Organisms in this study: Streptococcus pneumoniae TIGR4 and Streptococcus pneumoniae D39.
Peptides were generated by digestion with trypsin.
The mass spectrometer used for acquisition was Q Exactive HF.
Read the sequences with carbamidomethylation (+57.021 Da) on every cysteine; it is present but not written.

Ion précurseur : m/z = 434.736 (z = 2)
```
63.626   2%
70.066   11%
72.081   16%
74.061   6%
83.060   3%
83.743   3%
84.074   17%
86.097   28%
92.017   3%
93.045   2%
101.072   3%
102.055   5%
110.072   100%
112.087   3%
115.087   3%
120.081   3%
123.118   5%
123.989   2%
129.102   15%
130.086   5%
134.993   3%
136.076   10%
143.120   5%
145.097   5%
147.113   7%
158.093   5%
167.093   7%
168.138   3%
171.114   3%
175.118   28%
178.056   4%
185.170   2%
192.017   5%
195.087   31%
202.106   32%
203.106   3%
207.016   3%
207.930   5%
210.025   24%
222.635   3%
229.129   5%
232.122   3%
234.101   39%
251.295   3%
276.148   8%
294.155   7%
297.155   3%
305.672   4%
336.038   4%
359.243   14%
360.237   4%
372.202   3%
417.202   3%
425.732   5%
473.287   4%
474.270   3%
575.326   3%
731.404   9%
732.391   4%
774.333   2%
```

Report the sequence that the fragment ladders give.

With m/z 434.736 and charge 2+, the precursor has a neutral mass of 867.457 Da.

Here is the y series, read from the C-terminus and starting from water plus a proton (19.018):
y1 175.118: +156.100 = R
y3 359.243: +184.125 = a gap (could be A + L/I, in either order)
y4 474.270: +115.027 = D
y ion 731.404: +257.134 = a gap (could be A + W, or E + K, or R + T, in either order)
From the last y ion to the whole peptide (MH+): 137.06 = H

The b series goes from the N-terminus, and its starting value is a proton (1.007):
b2 195.087: +194.080 = a gap (could be G + H, in either order)
b3 294.155: +99.068 = V

Joining the ladders at b 195.087 and y 731.404: 57.02 = G
Joining the ladders at b 294.155 and y 474.270: 101.05 = T

Reading, N- to C-terminus: HGVTD<gap 184.125>R (unresolved stretches are given as masses).

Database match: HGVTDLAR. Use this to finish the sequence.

Gap 184.125 -> LA (184.121)
Total: 867.456 Da calculated, 867.457 Da from the precursor.

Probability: 0.99
Labelled peaks:
72.081  imm. V
74.061  imm. T
86.097  imm. L/I
110.072  imm. H
112.087  imm. R-NH3
158.093  y(1)-NH3+
167.093  a(2)+
175.118  y(1)+
195.087  b(2)+
229.129  y(2)-NH3+
276.148  b(3)-H2O+
294.155  b(3)+
359.243  y(3)+
425.732  precursor-H2O++
474.270  y(4)+
731.404  y(7)+